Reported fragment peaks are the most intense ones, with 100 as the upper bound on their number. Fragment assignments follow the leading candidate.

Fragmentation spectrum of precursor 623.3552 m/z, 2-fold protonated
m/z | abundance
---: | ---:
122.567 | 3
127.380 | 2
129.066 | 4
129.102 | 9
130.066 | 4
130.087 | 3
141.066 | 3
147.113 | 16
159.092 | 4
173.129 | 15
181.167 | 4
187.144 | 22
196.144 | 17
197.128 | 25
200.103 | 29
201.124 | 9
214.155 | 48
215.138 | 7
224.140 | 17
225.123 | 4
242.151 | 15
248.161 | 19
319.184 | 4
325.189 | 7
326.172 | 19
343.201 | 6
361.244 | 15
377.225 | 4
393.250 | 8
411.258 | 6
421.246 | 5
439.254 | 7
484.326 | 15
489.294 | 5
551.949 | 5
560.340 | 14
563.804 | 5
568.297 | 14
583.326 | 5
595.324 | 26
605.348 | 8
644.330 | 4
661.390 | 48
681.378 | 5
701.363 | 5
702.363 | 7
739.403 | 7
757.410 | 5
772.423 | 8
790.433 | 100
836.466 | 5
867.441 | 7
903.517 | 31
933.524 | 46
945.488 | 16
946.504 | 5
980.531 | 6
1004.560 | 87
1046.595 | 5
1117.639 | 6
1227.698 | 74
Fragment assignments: 147.113 (y1), 248.161 (y2), 361.244 (y3), 560.340 (y5), 661.390 (y6), 790.433 (y7), 903.517 (y8), 1004.560 (y9), 1117.639 (y10), 242.151 (b2), 343.201 (b3), 757.410 (b7), 129.102 (y1-H2O), 130.087 (y1-NH3), 772.423 (y7-H2O), 224.140 (b2-H2O), 225.123 (b2-NH3), 325.189 (b3-H2O), 326.172 (b3-NH3), 439.254 (b4-NH3), 568.297 (b5-NH3), 739.403 (b7-H2O), 980.531 (b9-H2O), 214.155 (a2), 187.144 (internal-LT-CO), 197.128 (internal-LT-H2O), 200.103 (internal-AQ), 215.138 (internal-LT)
Top hit: QLTIETAQLTK
Estimated confidence: 0.99
Competing matches: none
Elemental formula: C54H96N14O19 | Theoretical neutral mass: 1244.6976 Da | Precursor error: -1.4 ppm | Matched intensity: 64% | Backbone bonds with an ion: 10 of 10 | Precursor neutral mass: 1244.696 Da

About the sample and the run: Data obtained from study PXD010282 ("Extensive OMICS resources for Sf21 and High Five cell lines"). Species listed for the study: Spodoptera frugiperda and Trichoplusia ni. Recorded for this sample: strain: High Five; material: cells; extract: tryptic peptides, high pH reversed-phase prefractionated; method: MaxQuant Andromeda peak list, HCD FTMS. Protease: trypsin. Charge deconvolution was applied to those fragments whose charge was readable.